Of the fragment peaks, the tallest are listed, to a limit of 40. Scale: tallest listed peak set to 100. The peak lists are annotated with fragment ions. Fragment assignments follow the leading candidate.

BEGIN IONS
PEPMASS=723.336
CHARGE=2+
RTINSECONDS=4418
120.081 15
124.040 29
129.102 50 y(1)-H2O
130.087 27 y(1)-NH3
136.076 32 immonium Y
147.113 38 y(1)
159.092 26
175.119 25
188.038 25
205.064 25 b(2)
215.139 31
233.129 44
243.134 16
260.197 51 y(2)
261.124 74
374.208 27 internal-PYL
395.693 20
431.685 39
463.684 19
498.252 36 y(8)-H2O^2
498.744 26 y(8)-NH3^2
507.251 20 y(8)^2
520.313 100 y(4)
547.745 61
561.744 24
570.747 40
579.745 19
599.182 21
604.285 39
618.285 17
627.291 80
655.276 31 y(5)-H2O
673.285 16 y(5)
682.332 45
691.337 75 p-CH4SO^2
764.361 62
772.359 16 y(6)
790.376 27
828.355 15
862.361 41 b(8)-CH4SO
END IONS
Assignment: GM(+15.99)LDQIVDPYLK, carrying a calcium ion in place of two protons (+37.947 Da) at an undetermined site
Certainty: 90%

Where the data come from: The material is from Arabidopsis thaliana. Bead-bound IP proteins denatured in GdmCl, filter-aided (10 kDa) trypsin digestion, C18 StageTip desalting; nano-LC C18 90 min gradient on Q Exactive Plus, top-20 DDA HCD. Experimental condition: genotype: FER-GFP transgenic; treatment: FER-GFP pull-down. The digestion used trypsin. How were the spectra acquired? On Q Exactive Plus, using HCD.